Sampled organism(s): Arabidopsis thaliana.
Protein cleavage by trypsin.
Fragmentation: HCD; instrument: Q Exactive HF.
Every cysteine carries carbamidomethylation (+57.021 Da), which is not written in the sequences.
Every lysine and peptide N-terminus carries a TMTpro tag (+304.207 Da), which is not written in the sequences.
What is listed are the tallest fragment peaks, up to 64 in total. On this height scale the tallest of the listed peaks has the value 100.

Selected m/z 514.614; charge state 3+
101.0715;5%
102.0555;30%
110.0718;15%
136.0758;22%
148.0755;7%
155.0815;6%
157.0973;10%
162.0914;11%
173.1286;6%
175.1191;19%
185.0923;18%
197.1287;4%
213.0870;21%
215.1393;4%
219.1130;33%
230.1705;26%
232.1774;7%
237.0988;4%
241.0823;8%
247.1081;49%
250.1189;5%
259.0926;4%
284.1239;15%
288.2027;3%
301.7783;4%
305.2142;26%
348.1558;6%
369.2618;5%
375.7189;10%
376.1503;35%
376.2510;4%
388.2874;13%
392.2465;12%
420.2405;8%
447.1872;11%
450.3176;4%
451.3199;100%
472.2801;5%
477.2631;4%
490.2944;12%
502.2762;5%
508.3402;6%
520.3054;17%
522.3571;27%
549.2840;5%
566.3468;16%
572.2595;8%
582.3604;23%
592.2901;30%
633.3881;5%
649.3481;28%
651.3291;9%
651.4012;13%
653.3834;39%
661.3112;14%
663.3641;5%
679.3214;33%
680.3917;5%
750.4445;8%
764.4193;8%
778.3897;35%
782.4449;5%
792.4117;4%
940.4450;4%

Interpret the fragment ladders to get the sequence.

At charge 3+, a precursor m/z of 514.614 gives a neutral mass of 1540.820 Da.

Series: y; read from: C-terminus; start: water plus a proton (19.018):
y1 451.3199: +432.3021 = K(+304.21)
y2 566.3468: +115.0269 = D
y3 653.3834: +87.0366 = S
From the final y ion to the full peptide (MH+): 888.44 = a gap (residues unknown)

b ions: N-terminus first, starting mass one proton (1.007):
b1 420.2405: +419.2332 = possibly D, after taking off the terminal +304.21
b2 477.2631: +57.0226 = G
b3 592.2901: +115.0270 = D
b4 679.3214: +87.0313 = S
b5 792.4117: +113.0903 = L/I

Given the precursor mass, the b ion at 792.4117 and the y ion at 653.3834 break bonds that are 97.04 apart: P

The steps fix [419.2332 Da]GDSLPSDK, where a mass stands for residues that they leave open. L = Leu or Ile.

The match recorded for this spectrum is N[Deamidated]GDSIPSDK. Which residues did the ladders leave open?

Gap 419.2332 -> [TMTpro]-N[Deamidated] (419.234)
The peptide's calculated mass is 1540.823 Da.

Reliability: near certain, 99%
Fragment matches:
y1+: 451.3199
y2+: 566.3468
y3+: 653.3834
y4++: 375.7189
b1+: 420.2405
b2+: 477.2631
b3+: 592.2901
b4+: 679.3214
b5+: 792.4117
b4-H2O+: 661.3112
a1+: 392.2465
a4+: 651.3291
whole tag: 305.2142